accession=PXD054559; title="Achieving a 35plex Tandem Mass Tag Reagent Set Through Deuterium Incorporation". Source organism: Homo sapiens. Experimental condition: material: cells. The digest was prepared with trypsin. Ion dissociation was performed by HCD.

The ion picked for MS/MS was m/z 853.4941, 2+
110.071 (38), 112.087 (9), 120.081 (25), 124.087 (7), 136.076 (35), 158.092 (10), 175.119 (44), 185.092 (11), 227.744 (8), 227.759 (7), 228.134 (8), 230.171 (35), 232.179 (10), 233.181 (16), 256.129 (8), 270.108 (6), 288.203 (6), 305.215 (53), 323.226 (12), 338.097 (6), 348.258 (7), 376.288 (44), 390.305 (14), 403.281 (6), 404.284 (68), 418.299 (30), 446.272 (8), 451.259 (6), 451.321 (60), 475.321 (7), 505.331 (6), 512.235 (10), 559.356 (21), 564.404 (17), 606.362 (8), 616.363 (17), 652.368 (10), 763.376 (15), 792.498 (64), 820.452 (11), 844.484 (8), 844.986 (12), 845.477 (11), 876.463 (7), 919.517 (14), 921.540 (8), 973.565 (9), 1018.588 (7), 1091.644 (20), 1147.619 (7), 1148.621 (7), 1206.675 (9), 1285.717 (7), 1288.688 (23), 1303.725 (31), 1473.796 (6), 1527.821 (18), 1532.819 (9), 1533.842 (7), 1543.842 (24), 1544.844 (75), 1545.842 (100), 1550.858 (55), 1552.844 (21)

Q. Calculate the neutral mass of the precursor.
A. The expression (m/z − 1.00728) × 2 evaluates to 1704.974 Da.

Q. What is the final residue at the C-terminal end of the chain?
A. Arginine, R.

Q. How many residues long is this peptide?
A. 13 amino acid residues.

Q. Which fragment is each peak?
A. 305.215 [tag ion] | 175.119 [y1] | 418.299 [b1] | 1288.688 [y12] | 559.356 [y5] | 390.305 [a1] | 919.517 [b6] | 844.986 [prec-NH3 2+] | 820.452 [b5] | 158.092 [y1-NH3] | 973.565 [y9] | 112.087 [immonium R-NH3] | 844.484 [prec-H2O 2+] | 446.272 [y4] | 1148.621 [b8 M+1] | 1018.588 [b7] | 1147.619 [b8] | 505.331 [b2] | 288.203 [y2]

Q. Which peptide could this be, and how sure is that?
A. (tmtpro)-LSNNSVVEIASLR 99%

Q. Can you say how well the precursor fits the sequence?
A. We calculate m/z 853.4920, so the error is +2.4 ppm.